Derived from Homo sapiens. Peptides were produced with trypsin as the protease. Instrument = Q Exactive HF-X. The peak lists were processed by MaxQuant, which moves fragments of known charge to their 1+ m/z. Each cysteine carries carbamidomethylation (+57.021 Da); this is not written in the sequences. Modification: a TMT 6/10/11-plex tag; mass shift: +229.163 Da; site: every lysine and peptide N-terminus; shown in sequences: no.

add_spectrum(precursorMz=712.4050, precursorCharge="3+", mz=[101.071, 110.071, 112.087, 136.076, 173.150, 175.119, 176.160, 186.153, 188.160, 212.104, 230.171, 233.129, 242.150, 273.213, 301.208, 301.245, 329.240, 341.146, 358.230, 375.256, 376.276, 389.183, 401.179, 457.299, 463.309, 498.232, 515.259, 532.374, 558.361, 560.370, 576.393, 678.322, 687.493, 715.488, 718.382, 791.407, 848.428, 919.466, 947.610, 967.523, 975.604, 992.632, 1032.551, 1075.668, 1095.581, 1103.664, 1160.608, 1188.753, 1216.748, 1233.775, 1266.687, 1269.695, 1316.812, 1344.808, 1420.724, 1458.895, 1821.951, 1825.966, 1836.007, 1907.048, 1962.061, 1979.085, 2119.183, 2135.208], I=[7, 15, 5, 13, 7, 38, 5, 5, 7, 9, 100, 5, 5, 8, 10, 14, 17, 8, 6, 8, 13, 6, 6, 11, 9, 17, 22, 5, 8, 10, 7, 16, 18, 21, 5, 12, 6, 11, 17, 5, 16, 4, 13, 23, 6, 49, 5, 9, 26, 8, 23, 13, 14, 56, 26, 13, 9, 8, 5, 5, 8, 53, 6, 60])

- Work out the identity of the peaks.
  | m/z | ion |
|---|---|
| 175.119 | y1 +R |
| 515.259 | y4 +PNE |
| 678.322 | y5 +Y |
| 791.407 | y6 +I |
| 919.466 | y7 +Q |
| 1032.551 | y8 +L |
| 1160.608 | y9 +Q |
| 1420.724 | y11 +PY |
| 301.208 | b1 +A |
| 358.230 | b2 +G |
| 715.488 | b3 +K |
| 975.604 | b5 +PY |
| 1103.664 | b6 +Q |
| 1216.748 | b7 +L |
| 1344.808 | b8 +Q |
| 401.179 | y3-NH3 |
| 498.232 | y4-NH3 |
| 273.213 | a1 |
| 687.493 | a3 |
| 947.610 | a5 |
| 1075.668 | a6 |
| 1188.753 | a7 |
| 1316.812 | a8 |
| 2135.208 | parent |
| 341.146 | int PNE |
| 389.183 | int PYQ |
| 101.071 | imm Q |
| 112.087 | imm R-NH3 |
| 136.076 | imm Y |
| 230.171 | whole tag |

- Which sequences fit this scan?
  AGKPYQLQIYPNER - almost certain

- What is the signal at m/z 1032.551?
  m/z 1032.551 is due to y8, that is, the last 8 residues (LQIYPNER), charge 1+.

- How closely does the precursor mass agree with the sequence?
  Theoretical m/z = 712.4053, thus error = -0.4 ppm.

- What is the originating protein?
  Dipeptidyl peptidase 9 (DPP9, Q86TI2), residues 826 to 839.

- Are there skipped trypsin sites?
  No site was missed.